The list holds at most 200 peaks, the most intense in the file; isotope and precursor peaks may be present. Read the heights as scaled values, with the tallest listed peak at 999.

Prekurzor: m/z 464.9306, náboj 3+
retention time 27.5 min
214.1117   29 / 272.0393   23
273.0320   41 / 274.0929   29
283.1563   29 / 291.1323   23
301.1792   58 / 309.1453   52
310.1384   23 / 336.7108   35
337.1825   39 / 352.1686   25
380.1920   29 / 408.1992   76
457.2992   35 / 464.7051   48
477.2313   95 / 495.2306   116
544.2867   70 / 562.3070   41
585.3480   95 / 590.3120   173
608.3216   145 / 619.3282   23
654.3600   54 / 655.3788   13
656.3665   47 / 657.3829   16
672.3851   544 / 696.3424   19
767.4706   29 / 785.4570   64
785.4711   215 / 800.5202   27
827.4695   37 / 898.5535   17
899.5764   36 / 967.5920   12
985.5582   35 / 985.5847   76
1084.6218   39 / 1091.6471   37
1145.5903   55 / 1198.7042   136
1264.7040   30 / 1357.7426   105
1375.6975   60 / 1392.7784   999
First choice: GHNVSIISQRPGK (confidence 0.99)
Monoisotopic mass: 1391.7633 Da | Error: +4.7 ppm | Backbone bonds with an ion: 7 of 12 | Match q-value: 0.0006 | Measured neutral mass: 1391.770 Da | Stretches of unproven order: G1-H2, N3-V4, R10-K13
Fragment matches:
b4	408.20
y4	457.30
b5-18	477.23
b5	495.23
y5	585.35
b6-18	590.31
b6	608.32
y6-18	654.36
y6	672.39
y7-18	767.47
y7	785.46
y8	898.55
y9-18	967.59
y9	985.58
y11	1198.70
parent	1392.78

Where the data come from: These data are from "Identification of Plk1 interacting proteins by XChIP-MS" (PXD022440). Taxonomy: Xenopus laevis. Sample conditions: material: chromatin immunoprecipitate from sperm nuclei replicated in egg extract; extract: formaldehyde cross-linked chromatin immunoprecipitation, in-gel tryptic digest. Enzymatic digestion was performed using trypsin. The mass spectrometer was TripleTOF 4600.